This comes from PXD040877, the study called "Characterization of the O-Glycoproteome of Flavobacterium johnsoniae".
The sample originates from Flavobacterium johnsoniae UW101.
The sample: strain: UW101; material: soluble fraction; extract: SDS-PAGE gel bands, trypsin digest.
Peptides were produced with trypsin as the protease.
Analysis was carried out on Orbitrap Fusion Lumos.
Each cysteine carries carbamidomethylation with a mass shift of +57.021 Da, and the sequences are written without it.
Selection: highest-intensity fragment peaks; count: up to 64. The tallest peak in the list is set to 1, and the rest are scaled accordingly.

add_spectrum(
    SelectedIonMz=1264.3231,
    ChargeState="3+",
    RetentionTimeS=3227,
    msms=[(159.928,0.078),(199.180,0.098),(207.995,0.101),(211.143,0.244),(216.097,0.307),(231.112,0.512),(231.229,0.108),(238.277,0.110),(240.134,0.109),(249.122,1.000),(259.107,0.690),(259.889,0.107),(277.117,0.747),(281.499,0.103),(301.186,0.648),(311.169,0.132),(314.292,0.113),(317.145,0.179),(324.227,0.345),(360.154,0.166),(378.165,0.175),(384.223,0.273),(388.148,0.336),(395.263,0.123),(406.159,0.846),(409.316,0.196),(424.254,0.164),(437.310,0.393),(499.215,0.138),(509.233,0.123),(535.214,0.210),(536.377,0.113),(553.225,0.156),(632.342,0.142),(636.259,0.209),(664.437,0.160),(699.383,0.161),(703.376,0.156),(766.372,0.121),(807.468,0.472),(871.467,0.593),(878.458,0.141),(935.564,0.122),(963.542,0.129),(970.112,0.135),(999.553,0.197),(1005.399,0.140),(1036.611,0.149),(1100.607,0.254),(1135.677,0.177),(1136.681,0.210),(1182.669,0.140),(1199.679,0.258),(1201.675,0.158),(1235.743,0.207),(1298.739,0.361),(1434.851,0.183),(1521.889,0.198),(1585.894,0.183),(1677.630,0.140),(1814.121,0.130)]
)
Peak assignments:
211.143: int. PL
216.097: y4-NH3++
240.134: int. PAA
249.122: a2+
259.107: b2-H2O+
277.117: b2+
301.186: y3+
311.169: int. PAAA
317.145: int. TNT
324.227: int. PLL
378.165: a3+
384.223: y4-CH4SO+
388.148: b3-H2O+
395.263: int. APLL
406.159: b3+
424.254: int. PAAAI
437.310: int. PLLI
535.214: b4-H2O+
536.377: int. PLLIV
553.225: b4+
632.342: y6+
636.259: b5-H2O+
703.376: y7+
807.468: y9-CH4SO+
871.467: y9+
935.564: y10-CH4SO+
999.553: y10+
1036.611: y11-CH4SO+
1100.607: y11+
1135.677: y12-CH4SO+
1136.681: y12-CH4SO+ isotope
1199.679: y12+
1298.739: y13+
1434.851: y15-CH4SO+
1521.889: y16-CH4SO+
1585.894: y16+
Likeliest peptide: (ac)-SFEFTNTGDAPLLIVGAESTLSSIVVTKPAAAIM(ox)PGK (0.40); alternatively another sequence or form (0.60)
Measured neutral mass: 3789.947 Da